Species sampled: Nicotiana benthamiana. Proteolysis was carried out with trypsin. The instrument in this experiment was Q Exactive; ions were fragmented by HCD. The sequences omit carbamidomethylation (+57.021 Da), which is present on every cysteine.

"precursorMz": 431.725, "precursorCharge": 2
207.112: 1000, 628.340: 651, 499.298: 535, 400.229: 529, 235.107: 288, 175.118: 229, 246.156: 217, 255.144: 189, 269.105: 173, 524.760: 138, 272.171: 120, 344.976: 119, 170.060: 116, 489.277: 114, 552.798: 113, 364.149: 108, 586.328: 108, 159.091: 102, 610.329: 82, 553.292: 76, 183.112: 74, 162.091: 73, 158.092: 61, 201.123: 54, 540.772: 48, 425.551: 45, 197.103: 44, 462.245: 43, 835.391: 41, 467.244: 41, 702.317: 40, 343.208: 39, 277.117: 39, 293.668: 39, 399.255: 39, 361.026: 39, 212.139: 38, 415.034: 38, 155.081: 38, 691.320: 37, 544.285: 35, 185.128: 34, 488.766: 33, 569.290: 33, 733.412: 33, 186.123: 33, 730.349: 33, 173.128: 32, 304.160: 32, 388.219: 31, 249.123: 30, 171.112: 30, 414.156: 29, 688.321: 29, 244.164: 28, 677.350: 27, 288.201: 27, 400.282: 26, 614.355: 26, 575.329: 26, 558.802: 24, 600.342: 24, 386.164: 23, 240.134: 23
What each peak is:
| m/z | ion |
|---|---|
| 175.118 | y1 |
| 272.171 | y2 |
| 343.208 | y3 |
| 400.229 | y4 |
| 499.298 | y5 |
| 628.340 | y6 |
| 235.107 | b2 |
| 364.149 | b3 |
| 158.092 | y1-NH3 |
| 255.144 | y2-NH3 |
| 610.329 | y6-H2O |
| 207.112 | a2 |
| 249.123 | int. FE-CO |
| 277.117 | int. FE |
Leading candidate: SFEVGAPR [99%]
Modified residues: none; Molecular formula: C38H59N11O12; Calculated mass: 861.4345 Da; Matched intensity: 59%; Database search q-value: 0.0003; Observed mass: 861.435 Da